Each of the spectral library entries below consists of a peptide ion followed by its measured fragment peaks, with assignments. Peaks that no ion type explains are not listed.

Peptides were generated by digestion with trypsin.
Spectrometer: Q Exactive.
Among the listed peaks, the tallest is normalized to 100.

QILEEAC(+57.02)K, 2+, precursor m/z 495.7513
749.355: 36 "y6"
666.350: 5 "b6-18"
636.268: 35 "y5"
618.257: 14 "y5-18"
595.307: 15 "b5-18"
507.225: 27 "y4"
489.214: 12 "y4-18"
378.181: 23 "y3"
307.144: 100 "y2"
290.116: 14 "y2-17"
289.134: 12 "y2-18"
224.140: 22 "b2-18"
214.156: 35 "a2"
147.113: 38 "y1"
133.043: 38 "imm. C(cam)"
130.086: 23 "y1-17"
129.103: 41 "y1-18"
Reliability: high

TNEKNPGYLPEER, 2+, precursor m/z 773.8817
1202.621: 4 "y10"
1074.522: 33 "y9"
1057.497: 2 "y9-17"
1000.481: 1 "b9-17"
960.480: 100 "y8"
863.430: 4 "y7"
806.405: 2 "y6"
643.343: 4 "y5"
587.280: 11 "b5"
570.256: 4 "b5-17"
569.270: 3 "b5-18"
530.258: 12 "y4"
513.234: 1 "y4-17"
345.142: 4 "b3"
304.162: 6 "y2"
258.145: 2 "int EK"
240.134: 7 "int EK-18"
216.098: 9 "b2"
175.120: 4 "y1"
Reliability: high

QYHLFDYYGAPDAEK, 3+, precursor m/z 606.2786
967.431: 25 "b7"
949.421: 6 "b7-18"
939.440: 7 "a7"
850.393: 13 "y8"
804.368: 19 "b6"
787.346: 30 "b6-17"
786.357: 20 "b6-18"
687.332: 71 "y7"
672.318: 4 "b5-17"
630.311: 9 "y6"
559.273: 81 "y5"
525.245: 14 "b4-17"
524.265: 5 "b4-18"
513.246: 12 "int HLFD"
462.219: 8 "y4"
429.188: 16 "b3"
412.160: 15 "b3-17"
411.178: 10 "b3-18"
402.690: 2 "b6^2"
355.162: 2 "int APDA"
347.193: 18 "y3"
301.131: 4 "int YH"
292.130: 2 "b2"
284.124: 16 "int APD"
276.156: 5 "y2"
274.119: 2 "b2-18"
258.145: 6 "y2-18"
251.150: 9 "int HL"
223.156: 3 "int HL-28"
221.093: 5 "int YG"
213.087: 15 "int PD"
185.092: 2 "int PD-28"
147.113: 8 "y1"
136.076: 100 "imm. Y"
130.087: 5 "y1-17"
129.103: 9 "y1-18"
Reliability: high

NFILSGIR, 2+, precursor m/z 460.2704
658.422: 66 "y6"
545.339: 72 "y5"
432.254: 41 "y4"
415.228: 10 "y4-17"
375.201: 9 "b3"
357.187: 8 "b3-18"
262.119: 20 "b2"
258.144: 8 "int LSG"
234.123: 86 "a2"
175.118: 42 "y1"
158.092: 5 "y1-17"
120.081: 100 "imm. F"
Reliability: fairly high